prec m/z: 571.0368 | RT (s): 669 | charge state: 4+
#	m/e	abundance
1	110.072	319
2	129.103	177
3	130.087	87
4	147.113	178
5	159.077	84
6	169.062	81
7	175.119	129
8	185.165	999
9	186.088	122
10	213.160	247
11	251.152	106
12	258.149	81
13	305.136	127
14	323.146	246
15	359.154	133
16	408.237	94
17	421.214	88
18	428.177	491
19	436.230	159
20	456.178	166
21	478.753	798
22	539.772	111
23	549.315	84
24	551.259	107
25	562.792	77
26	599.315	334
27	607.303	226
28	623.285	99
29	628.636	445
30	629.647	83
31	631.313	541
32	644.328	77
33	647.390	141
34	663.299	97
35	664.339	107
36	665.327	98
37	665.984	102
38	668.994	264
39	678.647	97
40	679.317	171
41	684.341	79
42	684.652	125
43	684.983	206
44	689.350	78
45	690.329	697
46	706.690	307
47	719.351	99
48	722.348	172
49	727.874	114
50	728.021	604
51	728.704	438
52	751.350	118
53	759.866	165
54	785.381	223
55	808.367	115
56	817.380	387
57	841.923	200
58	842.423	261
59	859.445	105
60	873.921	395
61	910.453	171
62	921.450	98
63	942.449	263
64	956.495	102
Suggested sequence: VLGQHLDQEPAKREEQM(+15.99)EK, near certain
Molecular formula: C95H157N29O34S | Monoisotopic mass: 2280.1168 Da | Precursor mass error: +0.5 ppm | Intensity explained: 56% | Bonds covered: 8 of 18 | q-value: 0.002 | Source protein: Involucrin (IVL, A0ABI0P6Q9) | Position in protein: 351-369 | Precursor neutral mass: 2280.118 Da | Order taken from the database: G3-Q4, Q8-E9, P10-E18
Matched peaks: y1 +K = 147.113 | y10^2 = 631.313 | y10^3 = 421.214 | y12^2 +QE = 759.866 | y13^2 +D = 817.380 | y14^2 +L = 873.921 | y15^2 +H = 942.449 | y15^3 = 628.636 | y17^3 +GQ = 690.329 | y18^3 +L = 728.021 | b2 +VL = 213.160 | y1-H2O = 129.103 | y1-NH3 = 130.087 | y10-CH4SO^2 = 599.315 | y12-NH3^2 = 751.350 | y13-CH4SO^2 = 785.381 | y13-H2O^2 = 808.367 | y14-CH4SO^2 = 841.923 | y15-CH4SO^2 = 910.453 | a2 = 185.165 | internal GQ = 186.088 | internal HL = 251.152 | internal GQH = 323.146 | internal LGQH = 436.230 | immonium H = 110.072 | y14-CH4SO^2 13C = 842.423

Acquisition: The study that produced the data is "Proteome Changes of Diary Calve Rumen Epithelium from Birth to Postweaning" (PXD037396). Organism: Bos taurus. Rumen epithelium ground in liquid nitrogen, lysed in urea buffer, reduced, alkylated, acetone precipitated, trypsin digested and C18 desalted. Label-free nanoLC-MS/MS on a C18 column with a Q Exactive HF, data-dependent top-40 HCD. Conditions of this sample: strain: Holstein; material: rumen epithelium. Digestion protease: trypsin. These are HCD spectra acquired on Q Exactive HF.